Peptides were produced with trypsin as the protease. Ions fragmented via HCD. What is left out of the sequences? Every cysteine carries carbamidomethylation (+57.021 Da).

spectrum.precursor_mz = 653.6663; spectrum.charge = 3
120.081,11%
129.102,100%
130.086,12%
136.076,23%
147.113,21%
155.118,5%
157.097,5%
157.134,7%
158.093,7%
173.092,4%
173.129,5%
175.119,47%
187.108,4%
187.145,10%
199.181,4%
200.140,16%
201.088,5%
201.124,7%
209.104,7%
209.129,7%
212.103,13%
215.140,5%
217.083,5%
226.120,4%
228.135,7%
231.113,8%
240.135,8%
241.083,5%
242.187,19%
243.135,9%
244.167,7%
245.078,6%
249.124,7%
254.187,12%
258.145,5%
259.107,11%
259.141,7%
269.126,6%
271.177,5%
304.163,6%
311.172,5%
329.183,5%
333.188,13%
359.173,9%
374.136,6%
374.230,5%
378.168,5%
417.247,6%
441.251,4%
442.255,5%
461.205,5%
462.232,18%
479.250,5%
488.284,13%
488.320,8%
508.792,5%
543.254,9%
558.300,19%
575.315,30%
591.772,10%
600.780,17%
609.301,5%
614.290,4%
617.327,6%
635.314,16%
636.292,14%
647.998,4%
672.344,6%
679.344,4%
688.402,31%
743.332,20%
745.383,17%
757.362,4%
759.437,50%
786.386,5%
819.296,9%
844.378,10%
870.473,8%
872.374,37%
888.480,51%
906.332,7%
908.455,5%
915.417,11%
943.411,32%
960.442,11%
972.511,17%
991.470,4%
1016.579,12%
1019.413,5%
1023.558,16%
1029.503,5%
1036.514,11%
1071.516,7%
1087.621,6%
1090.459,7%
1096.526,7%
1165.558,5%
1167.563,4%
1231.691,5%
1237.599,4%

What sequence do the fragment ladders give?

Precursor m/z = 653.6663, charge = 3+, neutral mass = 1957.977 Da.

The y series goes from the C-terminus, and its starting value is water plus a proton (19.018):
y1 175.119: +156.101 = R
y3 333.188: +158.069 = possibly A + S, or G + T
y4 462.232: +129.044 = a mass that would fit E
y5 575.315: +113.083 = L/I
y6 688.402: +113.087 = L/I
y7 759.437: +71.035 = A
y8 888.480: +129.043 = E
y9 1016.579: +128.099 = K
y10 1087.621: +71.042 = A
Mass difference, last y ion to MH+: 871.36 = a gap of unknown composition

b series, N-terminal residue first, counted from a proton (1.007):
b ion 543.254: +542.247 = a gap of unknown composition
b ion 614.290: +71.036 = A
b ion 743.332: +129.042 = E
b ion 872.374: +129.042 = E
b ion 943.411: +71.037 = A
b ion 1071.516: +128.105 = K

The steps fix <gap 542.247>AEEAKEALL<gap 129.044><gap 158.069>R, where a mass stands for residues that they leave open. L = Leu or Ile.

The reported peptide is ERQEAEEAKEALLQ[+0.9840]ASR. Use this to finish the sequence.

- ERQE: calculated 542.245, observed 542.247
- Q[+0.9840]: calculated 129.043, observed 129.044
- AS: calculated 158.069, observed 158.069
The peptide's calculated mass is 1957.970 Da.

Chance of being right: 0.99
Annotated peaks: y1-NH3 at 158.09, y1 at 175.12, b2-NH3 at 269.13, int. EAK-H2O at 311.17, int. EAK at 329.18, y3 at 333.19, y4 at 462.23, y9^2 at 508.79, b4 at 543.25, y5 at 575.32, b10-H2O^2 at 591.77, b10^2 at 600.78, b5 at 614.29, b11^2 at 636.29, y6 at 688.40, b6 at 743.33, y7 at 759.44, a7 at 844.38, y8-H2O at 870.47, b7 at 872.37, y8 at 888.48, a8 at 915.42, b8 at 943.41, y9 at 1016.58, b9 at 1071.52, y10 at 1087.62